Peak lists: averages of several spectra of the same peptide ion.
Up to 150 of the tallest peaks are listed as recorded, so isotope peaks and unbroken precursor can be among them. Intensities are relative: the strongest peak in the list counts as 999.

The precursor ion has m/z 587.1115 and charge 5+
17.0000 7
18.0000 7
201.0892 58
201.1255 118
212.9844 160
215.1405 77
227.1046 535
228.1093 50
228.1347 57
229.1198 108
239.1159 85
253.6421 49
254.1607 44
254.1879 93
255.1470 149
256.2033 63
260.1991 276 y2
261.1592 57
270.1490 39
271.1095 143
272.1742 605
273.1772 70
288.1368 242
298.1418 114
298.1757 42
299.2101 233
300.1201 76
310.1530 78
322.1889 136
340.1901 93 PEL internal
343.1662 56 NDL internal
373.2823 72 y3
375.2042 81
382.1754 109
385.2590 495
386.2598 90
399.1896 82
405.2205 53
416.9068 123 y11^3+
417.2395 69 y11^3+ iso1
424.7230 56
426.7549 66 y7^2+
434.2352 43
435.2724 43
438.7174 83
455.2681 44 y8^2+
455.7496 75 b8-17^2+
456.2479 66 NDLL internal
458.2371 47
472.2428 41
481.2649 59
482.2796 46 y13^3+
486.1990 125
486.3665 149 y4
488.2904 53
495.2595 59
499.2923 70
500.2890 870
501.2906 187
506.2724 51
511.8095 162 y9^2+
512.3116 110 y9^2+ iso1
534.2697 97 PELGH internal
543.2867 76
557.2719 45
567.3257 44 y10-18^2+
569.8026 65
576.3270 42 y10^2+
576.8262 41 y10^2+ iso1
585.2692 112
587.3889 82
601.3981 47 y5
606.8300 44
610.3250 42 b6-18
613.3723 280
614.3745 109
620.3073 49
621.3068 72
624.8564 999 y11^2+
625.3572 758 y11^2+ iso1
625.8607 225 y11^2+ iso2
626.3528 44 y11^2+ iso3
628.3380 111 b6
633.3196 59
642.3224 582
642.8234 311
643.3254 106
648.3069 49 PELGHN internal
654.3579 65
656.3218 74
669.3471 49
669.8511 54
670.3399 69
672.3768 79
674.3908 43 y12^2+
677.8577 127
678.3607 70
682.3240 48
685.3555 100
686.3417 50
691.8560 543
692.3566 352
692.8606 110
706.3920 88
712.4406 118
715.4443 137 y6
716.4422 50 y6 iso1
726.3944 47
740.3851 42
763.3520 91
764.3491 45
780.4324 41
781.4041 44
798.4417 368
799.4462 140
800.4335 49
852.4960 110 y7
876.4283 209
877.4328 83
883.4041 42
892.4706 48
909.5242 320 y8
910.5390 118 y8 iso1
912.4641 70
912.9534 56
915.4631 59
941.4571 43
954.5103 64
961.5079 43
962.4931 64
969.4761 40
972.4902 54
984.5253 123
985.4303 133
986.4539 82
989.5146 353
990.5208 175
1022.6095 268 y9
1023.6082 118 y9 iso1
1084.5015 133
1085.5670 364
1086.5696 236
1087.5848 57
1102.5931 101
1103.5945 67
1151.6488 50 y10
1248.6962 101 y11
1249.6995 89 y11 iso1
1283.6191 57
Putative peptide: LKAEEGIWMT(gg)DVPVPELGHNDLLIK
Certainty: 0.99
Mods: a diglycine remnant of ubiquitin on T10; Formula: C132H211N33O40S; Theoretical neutral mass: 2930.5212 Da; Intensity explained: 28%; Cleavages seen: 13 of 24; Organism: Escherichia coli

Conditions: The sample was taken from Escherichia coli. Fragment ions were generated by HCD.